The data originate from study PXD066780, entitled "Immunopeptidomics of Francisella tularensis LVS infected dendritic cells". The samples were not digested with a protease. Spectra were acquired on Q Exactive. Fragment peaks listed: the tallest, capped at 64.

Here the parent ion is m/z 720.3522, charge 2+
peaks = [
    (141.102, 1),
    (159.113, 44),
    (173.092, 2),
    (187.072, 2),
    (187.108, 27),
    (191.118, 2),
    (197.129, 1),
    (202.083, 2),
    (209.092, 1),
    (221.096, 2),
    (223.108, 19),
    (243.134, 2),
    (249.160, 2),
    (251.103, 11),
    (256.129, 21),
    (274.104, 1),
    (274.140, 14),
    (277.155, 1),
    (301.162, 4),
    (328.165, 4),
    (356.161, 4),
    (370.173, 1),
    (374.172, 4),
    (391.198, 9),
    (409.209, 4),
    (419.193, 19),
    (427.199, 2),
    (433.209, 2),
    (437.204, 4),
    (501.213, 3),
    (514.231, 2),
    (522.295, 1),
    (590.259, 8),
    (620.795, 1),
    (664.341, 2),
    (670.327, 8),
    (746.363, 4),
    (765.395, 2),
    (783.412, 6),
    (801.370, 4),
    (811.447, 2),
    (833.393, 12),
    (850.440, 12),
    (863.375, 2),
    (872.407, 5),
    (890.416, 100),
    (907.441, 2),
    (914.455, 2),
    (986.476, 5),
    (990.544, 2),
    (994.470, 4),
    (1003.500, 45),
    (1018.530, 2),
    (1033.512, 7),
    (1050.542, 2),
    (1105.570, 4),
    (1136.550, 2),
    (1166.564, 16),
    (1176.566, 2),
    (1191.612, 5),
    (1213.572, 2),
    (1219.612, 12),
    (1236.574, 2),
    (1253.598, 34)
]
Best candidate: SVSYIGSRPASNMA
Conf.: almost certain, 99%
Other candidates: none close
Modifications: none
Chemical formula: C60H98N18O21S
Calculated monoisotopic mass: 1438.6875 Da
Backbone bonds with an ion: 10 of 13
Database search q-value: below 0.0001
Taxon: Bos taurus
Peak annotations: 159.11 (a2), 187.11 (b2), 202.08 (internal-SN), 221.10 (y2), 223.11 (internal-SY-28), 249.16 (internal-YI-28), 251.10 (internal-SY), 256.13 (b3-18), 274.14 (b3), 277.16 (internal-YI), 301.16 (internal-GSR), 370.17 (internal-PASN), 409.21 (a4), 419.19 (b4-18), 437.20 (b4), 501.21 (internal-PASNM), 590.26 (y6), 746.36 (y7), 833.39 (y8), 850.44 (b8), 872.41 (y9-18), 890.42 (y9), 986.48 (y10-17), 990.54 (a10), 1003.50 (y10), 1018.53 (b10), 1105.57 (b11), 1166.56 (y11), 1191.61 (a12), 1219.61 (b12), 1236.57 (y12-17), 1253.60 (y12)